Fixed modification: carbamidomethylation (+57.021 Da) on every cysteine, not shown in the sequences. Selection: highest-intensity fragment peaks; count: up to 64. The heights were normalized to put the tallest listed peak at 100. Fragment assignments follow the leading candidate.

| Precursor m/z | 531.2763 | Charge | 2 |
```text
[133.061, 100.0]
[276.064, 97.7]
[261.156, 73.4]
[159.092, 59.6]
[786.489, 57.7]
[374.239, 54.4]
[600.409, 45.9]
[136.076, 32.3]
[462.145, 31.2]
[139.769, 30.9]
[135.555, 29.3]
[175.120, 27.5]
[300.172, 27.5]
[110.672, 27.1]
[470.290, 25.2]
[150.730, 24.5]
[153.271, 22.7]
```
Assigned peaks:
* 261.16 = y3 +GGK
* 374.24 = y4 +I
* 600.41 = y6 +LI
* 786.49 = y7 +W
* 276.06 = b2 +DC
* 462.15 = b3 +W
* 300.17 = int WL
* 159.09 = imm W
Proposed sequence: DCWLIIGGK
Certainty: very high, 99%
Mass error: +0.5 ppm
Explained intensity: 58%
Bond coverage: 4 of 8
Protein: Cytochrome b5 heme-binding domain-containing protein (LOC112291498, A9SE60)
Protein positions: 24-32
Measured neutral mass: 1060.538 Da
Residues the ladder does not order: D1-C2, G7-K9

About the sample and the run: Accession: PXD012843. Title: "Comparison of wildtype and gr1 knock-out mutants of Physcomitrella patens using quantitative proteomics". Taxonomy: Physcomitrium patens. Sample details: material: protonema; treatment: low light; mixed genotypes: wild type background (plastid roGFP2 sensor line) and gr1 knockout. The protease used was trypsin. Acquisition details: instrument Q Exactive, fragmentation HCD.